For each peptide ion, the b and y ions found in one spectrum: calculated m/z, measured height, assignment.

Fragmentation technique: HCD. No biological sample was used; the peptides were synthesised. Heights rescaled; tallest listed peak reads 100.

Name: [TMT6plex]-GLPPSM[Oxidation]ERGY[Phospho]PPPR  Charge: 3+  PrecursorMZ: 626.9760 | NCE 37
175.119 80.0 = y1+; 233.642 7.0 = y4++; 272.172 16.0 = y2+; 287.192 23.0 = b1+; 369.224 11.0 = y3+; 400.276 100.0 = b2+; 461.718 20.0 = y7++; 466.277 61.0 = y4+; 497.328 7.0 = b3+; 526.240 5.0 = y8++;
681.413 12.0 = b5+; 691.800 6.0 = y11++; 707.325 43.0 = b10++; 740.326 13.0 = y12++; 755.852 10.0 = b11++; 766.328 23.0 = y6+; 852.905 8.0 = b13++

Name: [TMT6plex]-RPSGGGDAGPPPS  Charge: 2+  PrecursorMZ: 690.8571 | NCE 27
203.103 5.0 = y2+; 300.155 41.0 = y3+; 386.271 9.0 = b1+; 397.208 44.0 = y4+; 428.727 35.0 = b7++; 454.230 6.0 = y5+; 464.246 2.0 = b8++; 492.757 20.0 = b9++; 525.267 16.0 = y6+; 541.283 100.0 = b10++;
589.809 54.0 = b11++; 638.336 7.0 = b12++; 856.447 27.0 = b7+; 927.485 6.0 = b8+; 984.506 33.0 = b9+; 995.443 4.0 = y12+; 1081.559 16.0 = b10+

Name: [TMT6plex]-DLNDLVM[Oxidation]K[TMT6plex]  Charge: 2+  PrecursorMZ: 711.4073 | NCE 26
345.197 40.0 = b1+; 376.276 20.0 = y1+; 458.281 20.0 = b2+; 523.311 20.0 = y2+; 687.351 100.0 = b4+; 735.464 60.0 = y4+; 800.435 20.0 = b5+; 899.504 20.0 = b6+

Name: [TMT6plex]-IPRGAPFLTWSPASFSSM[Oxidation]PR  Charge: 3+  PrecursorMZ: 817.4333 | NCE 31
272.172 7.1 = y2+; 343.254 10.7 = b1+; 484.798 7.1 = b7++; 498.234 28.6 = y9++; 541.340 17.9 = b8++; 541.750 10.7 = y10++; 591.863 42.8 = b9++; 593.271 7.1 = y5+; 684.903 39.3 = b10++; 728.419 100.0 = b11++;
740.340 7.1 = y6+; 812.464 17.9 = b13++; 827.372 17.9 = y7+; 855.980 7.1 = b14++; 898.409 14.3 = y8+; 929.514 3.6 = b15++; 968.588 3.6 = b7+; 973.030 3.6 = b16++; 995.461 71.4 = y9+; 1016.546 3.6 = b17++;
1054.523 7.1 = y19++; 1081.672 10.7 = b8+; 1082.494 32.2 = y10+; 1090.064 3.6 = b18++; 1182.720 25.0 = b9+; 1268.573 10.7 = y11+; 1368.799 7.1 = b10+; 1455.831 14.3 = b11+

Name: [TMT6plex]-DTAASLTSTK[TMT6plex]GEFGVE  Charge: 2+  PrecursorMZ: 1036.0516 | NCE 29
345.197 91.3 = b1+; 446.245 21.7 = b2+; 517.282 30.4 = b3+; 588.319 39.1 = b4+; 675.351 26.1 = b5+; 717.914 43.5 = b10++; 746.425 13.0 = b11++; 788.435 21.7 = b6+; 810.946 78.3 = b12++; 884.480 47.8 = b13++;
889.483 21.7 = b7+; 912.991 65.2 = b14++; 962.525 100.0 = b15++; 976.515 8.7 = b8+; 994.541 13.0 = y7+; 1077.562 4.3 = b9+; 1095.588 8.7 = y8+; 1182.620 17.4 = y9+; 1283.668 17.4 = y10+; 1396.752 4.3 = y11+;
1483.784 13.0 = y12+; 1554.821 8.7 = y13+; 1625.858 4.3 = y14+; 1726.906 8.7 = y15+